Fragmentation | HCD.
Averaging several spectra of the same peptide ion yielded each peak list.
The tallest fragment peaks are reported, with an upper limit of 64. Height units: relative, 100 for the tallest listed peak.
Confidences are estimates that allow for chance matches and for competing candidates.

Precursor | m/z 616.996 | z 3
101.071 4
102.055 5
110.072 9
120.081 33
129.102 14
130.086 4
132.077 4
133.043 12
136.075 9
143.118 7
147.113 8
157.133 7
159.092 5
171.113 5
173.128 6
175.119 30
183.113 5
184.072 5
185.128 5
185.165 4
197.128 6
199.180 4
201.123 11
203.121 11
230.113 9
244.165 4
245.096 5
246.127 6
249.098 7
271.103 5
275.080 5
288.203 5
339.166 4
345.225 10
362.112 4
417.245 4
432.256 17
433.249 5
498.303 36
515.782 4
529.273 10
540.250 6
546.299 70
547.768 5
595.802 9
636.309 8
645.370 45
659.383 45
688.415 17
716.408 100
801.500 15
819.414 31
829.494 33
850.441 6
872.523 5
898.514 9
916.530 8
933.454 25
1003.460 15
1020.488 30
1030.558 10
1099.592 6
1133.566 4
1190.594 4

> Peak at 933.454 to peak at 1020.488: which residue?
Between the peaks lies a gap of 87.034, matching serine (S), for which the residue mass is 87.032.

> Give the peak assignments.
- 175.119: y1 +R
- 288.203: y2 +I
- 345.225: y3 +G
- 432.256: y4 +S
- 546.299: y5 +N
- 659.383: y6 +I
- 819.414: y7 +C[Carbamidomethyl]
- 933.454: y8 +N
- 1020.488: y9 +S
- 1133.566: y10 +L
- 498.303: b4
- 645.370: b5 +F
- 716.408: b6 +A
- 829.494: b7 +L
- 916.530: b8 +S
- 1030.558: b9 +N
- 515.782: b9++
- 1190.594: b10 +C[Carbamidomethyl]
- 595.802: b10++
- 529.273: y5-NH3
- 1003.460: y9-NH3
- 898.514: b8-H2O
- 688.415: a6
- 801.500: a7
- 143.118: internal GI-CO
- 157.133: internal AL-CO
- 171.113: internal GI
- 173.128: internal LS-CO
- 183.113: internal LS-H2O
- 185.128: internal AL
- 201.123: internal LS
- 275.080: internal NC[Carbamidomethyl]
- 362.112: internal SNC[Carbamidomethyl]
- 120.081: immonium F
- 133.043: immonium C(cam)

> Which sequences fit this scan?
{"RIIDFALSNC[Carbamidomethyl]INSGIR": "high, 99%"}

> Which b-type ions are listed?
b4, b5, b6, b7, b8, b9 and b10.

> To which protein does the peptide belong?
Glucose-1-phosphate adenylyltransferase (glgC, P0A6V1), residues 52 to 67.

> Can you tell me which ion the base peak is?
m/z 716.408 is assigned as b6, that is, the first 6 residues (RIIDFA), charge 1+.

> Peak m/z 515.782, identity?
The peak at m/z 515.782 is assigned to b9++, which represents the first 9 residues (RIIDFALSN), charge 2+.